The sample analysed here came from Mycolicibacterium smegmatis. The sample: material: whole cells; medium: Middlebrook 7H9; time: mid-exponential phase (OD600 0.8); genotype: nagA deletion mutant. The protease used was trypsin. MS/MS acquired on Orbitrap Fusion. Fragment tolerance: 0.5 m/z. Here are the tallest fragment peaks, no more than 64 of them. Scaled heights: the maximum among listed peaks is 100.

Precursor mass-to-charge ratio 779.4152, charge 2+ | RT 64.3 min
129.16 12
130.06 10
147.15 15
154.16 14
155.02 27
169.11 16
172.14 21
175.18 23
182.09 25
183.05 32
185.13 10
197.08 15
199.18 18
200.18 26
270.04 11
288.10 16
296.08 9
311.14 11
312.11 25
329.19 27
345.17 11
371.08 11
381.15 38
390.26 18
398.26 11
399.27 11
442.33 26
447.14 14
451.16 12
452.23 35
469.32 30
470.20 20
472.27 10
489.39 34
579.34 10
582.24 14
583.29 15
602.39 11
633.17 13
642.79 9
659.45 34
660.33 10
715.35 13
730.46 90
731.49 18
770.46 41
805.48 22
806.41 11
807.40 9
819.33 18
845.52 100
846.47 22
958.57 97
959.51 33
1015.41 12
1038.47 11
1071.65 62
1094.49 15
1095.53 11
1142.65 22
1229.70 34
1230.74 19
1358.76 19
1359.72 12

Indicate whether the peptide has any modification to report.
No, none to report.

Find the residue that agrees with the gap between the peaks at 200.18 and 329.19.
Delta = 129.01; match: glutamate (E) (residue mass 129.04).

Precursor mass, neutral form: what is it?
Take the m/z, subtract 1.00728, multiply what remains by 2, and you get 1556.816 Da.

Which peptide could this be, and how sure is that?
1. QAESALLDAGIVTNR (confidence 0.99)

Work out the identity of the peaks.
172.14 → a2
175.18 → y1
182.09 → b2-H2O
183.05 → b2-NH3
200.18 → b2
311.14 → b3-H2O
312.11 → b3-NH3
329.19 → b3
390.26 → y3
398.26 → b4-H2O
399.27 → b4-NH3
469.32 → b5-H2O
472.27 → y4-NH3
489.39 → y4
582.24 → b6-H2O
583.29 → b6-NH3
602.39 → y5
659.45 → y6
660.33 → y6+i
715.35 → y14^2
730.46 → y7
731.49 → y7+i
770.46 → precursor-H2O^2
845.52 → y8
846.47 → y8+i
958.57 → y9
959.51 → y9+i
1071.65 → y10
1142.65 → y11
1229.70 → y12
1230.74 → y12+i
1358.76 → y13
1359.72 → y13+i

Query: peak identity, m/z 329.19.
That peak, m/z 329.19, is b3: the first 3 residues (QAE), charge 1+.

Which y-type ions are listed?
y1, y3, y4, y5, y6, y7, y8, y9, y10, y11, y12, y13 and y14.